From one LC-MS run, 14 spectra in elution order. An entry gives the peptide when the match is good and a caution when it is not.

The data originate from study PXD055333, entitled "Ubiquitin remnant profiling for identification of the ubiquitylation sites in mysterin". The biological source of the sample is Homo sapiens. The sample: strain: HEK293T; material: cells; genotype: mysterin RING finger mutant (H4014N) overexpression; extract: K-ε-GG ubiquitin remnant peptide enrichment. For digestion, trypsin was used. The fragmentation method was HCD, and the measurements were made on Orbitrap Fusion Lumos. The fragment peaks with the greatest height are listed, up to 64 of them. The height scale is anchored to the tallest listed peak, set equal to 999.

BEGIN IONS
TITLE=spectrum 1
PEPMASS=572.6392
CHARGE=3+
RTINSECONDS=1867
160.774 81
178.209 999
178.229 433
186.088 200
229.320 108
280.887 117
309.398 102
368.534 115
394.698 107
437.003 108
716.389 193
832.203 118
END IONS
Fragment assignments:
716.389	y11^2+
186.088	b2 +GQ
Candidate: GQVKEEGINKSEK[+114.0429]R
Assignment confidence: 20%
Alternatives: GQVKEEGINK[+114.0429]SEKR (prob. 20%); GQVK[+114.0429]EEGINKSEKR (prob. 20%); another sequence or form (prob. 40%)

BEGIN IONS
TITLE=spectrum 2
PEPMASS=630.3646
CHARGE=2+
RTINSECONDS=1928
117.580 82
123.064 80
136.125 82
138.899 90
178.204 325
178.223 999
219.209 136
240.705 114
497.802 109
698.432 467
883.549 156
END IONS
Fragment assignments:
698.432	y5
883.549	y7 +GK
497.802	y8-NH3^2+
Candidate: TFQGKPIK[+114.0429]AR
Assignment confidence: 60%
Alternatives: another sequence or form (prob. 40%)

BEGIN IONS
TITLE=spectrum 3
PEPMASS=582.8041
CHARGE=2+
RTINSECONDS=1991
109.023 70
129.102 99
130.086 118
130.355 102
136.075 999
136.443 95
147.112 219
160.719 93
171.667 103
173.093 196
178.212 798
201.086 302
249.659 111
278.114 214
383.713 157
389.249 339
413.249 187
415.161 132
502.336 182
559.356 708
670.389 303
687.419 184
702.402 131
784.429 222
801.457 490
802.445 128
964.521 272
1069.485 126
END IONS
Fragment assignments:
147.112	y1 +K
389.249	y2 +K[+114.0429]
502.336	y3 +L
559.356	y4 +G
687.419	y5 +Q
801.457	y6 +N
964.521	y7 +Y
201.086	b2 +EA
129.102	y1-H2O
130.086	y1-NH3
670.389	y5-NH3
784.429	y6-NH3
173.093	a2
278.114	internal YN
413.249	internal GLK[+114.0429]
136.075	Y immonium
Candidate: EAYNQGLK[+114.0429]K
Assignment confidence: 99%
Elemental formula: C50H81N15O17
Intensity explained: 71%
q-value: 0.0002
Residues whose order the peaks leave open: E1-A2

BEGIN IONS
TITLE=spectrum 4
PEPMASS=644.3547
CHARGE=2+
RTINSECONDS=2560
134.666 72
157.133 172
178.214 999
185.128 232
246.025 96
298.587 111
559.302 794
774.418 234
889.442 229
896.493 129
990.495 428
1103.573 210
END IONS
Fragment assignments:
774.418	y6
889.442	y7 +D
990.495	y8 +T
1103.573	y9 +I
185.128	b2 +AI
157.133	a2
Candidate: AIITDSVK[+114.0429]NGR
Assignment confidence: 90%
Elemental formula: C53H94N18O19
Intensity explained: 41%
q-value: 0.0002
Residues whose order the peaks leave open: A1-I2, S6-R11

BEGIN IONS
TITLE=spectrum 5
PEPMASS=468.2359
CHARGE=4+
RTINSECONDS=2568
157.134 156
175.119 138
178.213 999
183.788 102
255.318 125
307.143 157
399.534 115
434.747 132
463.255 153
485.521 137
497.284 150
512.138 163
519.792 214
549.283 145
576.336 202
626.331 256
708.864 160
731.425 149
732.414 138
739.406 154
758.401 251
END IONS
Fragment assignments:
175.119	y1 +R
731.425	y5
434.747	y6^2+ +H
463.255	y7^2+ +G
519.792	y8^2+ +L
576.336	y9^2+ +L
Candidate: KGDEC[+57.0215]ELLGHSK[+114.0429]NIR
Assignment confidence: 90%
Elemental formula: C76H128N26O27S
Intensity explained: 24%
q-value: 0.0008
Residues whose order the peaks leave open: K1-E6, S11-I14

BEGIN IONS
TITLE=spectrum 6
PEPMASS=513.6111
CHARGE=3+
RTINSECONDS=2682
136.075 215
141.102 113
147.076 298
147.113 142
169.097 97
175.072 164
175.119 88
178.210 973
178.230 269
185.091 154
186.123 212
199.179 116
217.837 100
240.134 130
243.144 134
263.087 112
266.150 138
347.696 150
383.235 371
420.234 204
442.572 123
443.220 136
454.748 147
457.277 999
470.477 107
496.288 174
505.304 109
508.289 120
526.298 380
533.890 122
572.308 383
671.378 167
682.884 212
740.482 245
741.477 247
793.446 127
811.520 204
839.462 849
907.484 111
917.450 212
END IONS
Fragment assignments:
147.113	y1 +K
457.277	y5
572.308	y6 +D
671.378	y7 +V
839.462	y9 +PA
420.234	y9^2+
682.884	y13^2+
175.072	b2 +SS
147.076	a2
240.134	internal PAA
526.298	internal PSVK[+114.0429]
Candidate: SSPSVK[+114.0429]PAVDPAAAK
Assignment confidence: 90%
Elemental formula: C66H111N19O23
Intensity explained: 42%
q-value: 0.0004
Residues whose order the peaks leave open: P3-K6, P7-A8, P11-A14

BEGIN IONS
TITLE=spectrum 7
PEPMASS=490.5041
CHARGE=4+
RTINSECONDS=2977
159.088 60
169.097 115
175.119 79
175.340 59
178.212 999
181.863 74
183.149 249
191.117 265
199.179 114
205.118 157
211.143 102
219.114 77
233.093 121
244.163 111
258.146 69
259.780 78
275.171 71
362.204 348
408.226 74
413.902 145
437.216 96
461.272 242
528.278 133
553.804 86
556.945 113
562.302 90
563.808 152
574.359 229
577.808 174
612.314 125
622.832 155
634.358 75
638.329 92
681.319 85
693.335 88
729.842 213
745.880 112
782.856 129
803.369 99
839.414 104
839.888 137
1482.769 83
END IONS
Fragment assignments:
275.171	y2 +QK
362.204	y3 +S
461.272	y4 +V
574.359	y5 +L
437.216	b4
219.114	b4^2+
693.335	b12^2+
258.146	y2-NH3
Candidate: ALHDTGK[+114.0429]FTDGQLVSQK
Assignment confidence: 90%
Elemental formula: C84H135N25O29
Intensity explained: 20%
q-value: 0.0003
Residues whose order the peaks leave open: A1-D4, T5-Q12, Q16-K17

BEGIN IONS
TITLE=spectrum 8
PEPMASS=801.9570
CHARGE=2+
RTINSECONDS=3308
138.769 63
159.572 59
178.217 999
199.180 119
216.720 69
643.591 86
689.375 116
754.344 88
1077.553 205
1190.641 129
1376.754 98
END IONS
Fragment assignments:
1077.553	y9
1190.641	y10 +L
1376.754	y12 +SV
199.180	a2
Candidate: LISVLNK[+114.0429]STGEVTK
Assignment confidence: 55%
Alternatives: LISVLNKSTGEVTK[+114.0429] (prob. 5%); another sequence or form (prob. 40%)

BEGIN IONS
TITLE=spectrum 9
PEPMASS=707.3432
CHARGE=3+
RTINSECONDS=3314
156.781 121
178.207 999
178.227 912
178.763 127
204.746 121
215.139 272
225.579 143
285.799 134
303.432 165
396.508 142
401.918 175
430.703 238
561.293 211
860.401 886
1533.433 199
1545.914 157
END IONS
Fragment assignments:
561.293	y5
860.401	y8 +PDS
430.703	y8^2+
215.139	a2
Candidate: ELASK[+114.0429]QVQFDPDSPETSK
Assignment confidence: 60%
Alternatives: another sequence or form (prob. 40%)

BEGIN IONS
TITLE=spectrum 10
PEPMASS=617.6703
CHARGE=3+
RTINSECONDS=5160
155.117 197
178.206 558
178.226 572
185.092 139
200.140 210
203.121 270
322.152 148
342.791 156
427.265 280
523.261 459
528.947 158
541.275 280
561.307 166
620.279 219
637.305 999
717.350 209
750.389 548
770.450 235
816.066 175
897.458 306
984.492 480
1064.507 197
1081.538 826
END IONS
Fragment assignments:
523.261	y4
637.305	y5 +N
750.389	y6 +L
897.458	y7 +F
984.492	y8 +S
1081.538	y9 +P
541.275	y9^2+
620.279	y5-NH3
1064.507	y9-NH3
203.121	a2
185.092	internal PS
427.265	internal LK[+114.0429]A
Candidate: VMLK[+114.0429]AIPSFLNSFNR
Assignment confidence: 90%
Elemental formula: C84H135N23O22S
Intensity explained: 64%
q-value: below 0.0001
Residues whose order the peaks leave open: V1-I6, S12-R15

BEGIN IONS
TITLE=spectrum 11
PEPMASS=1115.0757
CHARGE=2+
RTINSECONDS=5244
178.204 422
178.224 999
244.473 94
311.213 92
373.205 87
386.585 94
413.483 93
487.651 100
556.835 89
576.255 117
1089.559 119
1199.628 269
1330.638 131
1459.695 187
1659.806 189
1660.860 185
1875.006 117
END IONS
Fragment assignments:
1199.628	y10
1459.695	y12 +EM
1659.806	y14 +SI
Candidate: K[+114.0429]LDVSIEMPEELDISQLR
Assignment confidence: 60%
Alternatives: another sequence or form (prob. 40%)

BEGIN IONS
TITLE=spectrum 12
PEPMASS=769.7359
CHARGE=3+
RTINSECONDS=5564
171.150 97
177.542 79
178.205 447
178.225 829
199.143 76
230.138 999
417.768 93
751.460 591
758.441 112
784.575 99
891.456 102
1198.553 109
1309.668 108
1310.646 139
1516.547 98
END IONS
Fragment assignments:
758.441	y7
1309.668	y11
891.456	y17^2+
199.143	b2 +VV
171.150	a2
Candidate: VVLDVGSGTGILC[+57.0215]MFAAK[+114.0429]AGAR
Assignment confidence: 60%
Alternatives: another sequence or form (prob. 40%)

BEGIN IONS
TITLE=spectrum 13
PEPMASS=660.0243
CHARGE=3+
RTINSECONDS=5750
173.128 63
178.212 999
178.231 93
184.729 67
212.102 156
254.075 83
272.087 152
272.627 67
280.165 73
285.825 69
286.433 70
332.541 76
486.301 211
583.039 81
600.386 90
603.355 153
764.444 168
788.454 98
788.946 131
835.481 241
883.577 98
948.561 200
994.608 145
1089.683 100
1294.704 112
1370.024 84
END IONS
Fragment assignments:
764.444	y5
835.481	y6 +A
948.561	y7 +L
1294.704	y11
788.454	y14^2+ +PAL
272.087	b3-H2O
Candidate: DSSLPALTSSALAFLK[+114.0429]SR
Assignment confidence: 90%
Elemental formula: C86H144N24O29
Intensity explained: 25%
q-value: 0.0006
Residues whose order the peaks leave open: D1-L4, P5-L7, T8-A11, F14-R18

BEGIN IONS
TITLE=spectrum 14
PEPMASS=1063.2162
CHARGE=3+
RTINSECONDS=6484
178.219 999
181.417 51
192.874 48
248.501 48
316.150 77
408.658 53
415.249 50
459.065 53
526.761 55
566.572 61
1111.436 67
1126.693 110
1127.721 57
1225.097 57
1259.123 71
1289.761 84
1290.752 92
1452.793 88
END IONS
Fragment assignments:
1126.693	y10
1289.761	y11 +Y
1452.793	y12 +Y
1259.123	y20^2+
316.150	b3 +VDT
Candidate: VDTILEFSQNMNTK[+114.0429]YYGLQILENVIK
Assignment confidence: 55%
Alternatives: another sequence or form (prob. 45%)